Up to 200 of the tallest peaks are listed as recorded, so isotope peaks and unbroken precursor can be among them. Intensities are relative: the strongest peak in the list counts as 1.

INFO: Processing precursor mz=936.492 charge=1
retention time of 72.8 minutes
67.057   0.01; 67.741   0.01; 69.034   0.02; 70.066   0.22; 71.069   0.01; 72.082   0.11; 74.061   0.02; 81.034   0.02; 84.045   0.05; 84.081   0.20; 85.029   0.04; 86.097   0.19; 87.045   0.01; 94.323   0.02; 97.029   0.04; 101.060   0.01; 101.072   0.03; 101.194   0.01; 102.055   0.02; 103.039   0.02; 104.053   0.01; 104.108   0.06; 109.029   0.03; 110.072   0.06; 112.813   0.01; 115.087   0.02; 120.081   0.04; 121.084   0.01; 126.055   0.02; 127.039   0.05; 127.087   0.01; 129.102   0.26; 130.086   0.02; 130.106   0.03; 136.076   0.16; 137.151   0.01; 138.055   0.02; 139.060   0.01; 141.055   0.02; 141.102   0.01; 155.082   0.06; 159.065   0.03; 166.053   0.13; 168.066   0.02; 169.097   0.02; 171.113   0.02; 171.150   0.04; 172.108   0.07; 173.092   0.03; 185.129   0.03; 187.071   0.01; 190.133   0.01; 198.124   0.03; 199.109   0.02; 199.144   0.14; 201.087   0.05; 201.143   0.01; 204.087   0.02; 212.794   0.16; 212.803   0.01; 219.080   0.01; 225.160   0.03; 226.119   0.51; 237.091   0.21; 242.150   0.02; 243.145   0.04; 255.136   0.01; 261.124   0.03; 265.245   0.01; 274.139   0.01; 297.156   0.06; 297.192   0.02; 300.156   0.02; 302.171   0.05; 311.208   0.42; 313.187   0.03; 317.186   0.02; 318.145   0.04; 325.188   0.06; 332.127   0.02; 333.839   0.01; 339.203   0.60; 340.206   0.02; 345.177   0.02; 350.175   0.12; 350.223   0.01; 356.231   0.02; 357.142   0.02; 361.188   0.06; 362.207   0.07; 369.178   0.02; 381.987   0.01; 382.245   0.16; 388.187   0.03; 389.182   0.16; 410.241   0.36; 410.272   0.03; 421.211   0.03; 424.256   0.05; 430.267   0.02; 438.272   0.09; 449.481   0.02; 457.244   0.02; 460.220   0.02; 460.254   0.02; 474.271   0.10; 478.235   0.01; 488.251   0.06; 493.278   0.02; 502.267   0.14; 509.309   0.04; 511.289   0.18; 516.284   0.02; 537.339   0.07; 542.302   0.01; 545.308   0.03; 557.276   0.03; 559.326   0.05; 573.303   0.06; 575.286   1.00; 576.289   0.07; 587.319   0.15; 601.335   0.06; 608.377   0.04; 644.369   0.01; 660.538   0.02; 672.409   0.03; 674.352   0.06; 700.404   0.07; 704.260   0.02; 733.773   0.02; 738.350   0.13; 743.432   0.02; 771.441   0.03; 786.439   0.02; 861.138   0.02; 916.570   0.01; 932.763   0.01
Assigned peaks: y1 +M(+15.99) 166.053 | y2 +A 237.091 | y3 +I 350.175 | y4 +A 421.211 | y5 +G 478.235 | y6 +P 575.286 | y7 +Y 738.350 | b2 +VV 199.144 | b3 +Y 362.207 | b5 +PG 516.284 | b6 +A 587.319 | b7 +I 700.404 | b8 +A 771.441 | y1-CH4SO 102.055 | y2-CH4SO 173.092 | y2-H2O 219.080 | y6-CH4SO 511.289 | y7-CH4SO 674.352 | a2 171.150 | a6 559.326 | a7 672.409 | PGA internal 226.119 | GAI internal 242.150 | GAIA internal 313.187 | YPG internal 318.145 | PGAI internal 339.203 | YPGA internal 389.182 | PGAIA internal 410.241 | immonium P 70.066 | immonium V 72.082 | immonium L/I 86.097 | immonium M 104.053 | immonium Y 136.076 | immonium P isotope 71.069 | PGAI internal isotope 340.206 | y6 isotope 576.289
Sequences that fit:
1) VVYPGAIAM(+15.99)	very high
Modified residues: oxidation on M9
Calculated mass: 935.4786 Da
Explained intensity: 56%
Bond coverage: 7 of 8
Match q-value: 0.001
Protein: Transcription factor SOX-5 (SOX5, P35711)
Protein's organism: Homo sapiens
Measured neutral mass: 935.485 Da

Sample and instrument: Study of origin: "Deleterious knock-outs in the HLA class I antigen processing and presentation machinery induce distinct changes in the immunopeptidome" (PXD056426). The material is from Homo sapiens. Digestion: none; peptides measured without protease treatment. Fragmentation: HCD; instrument: Q Exactive HF.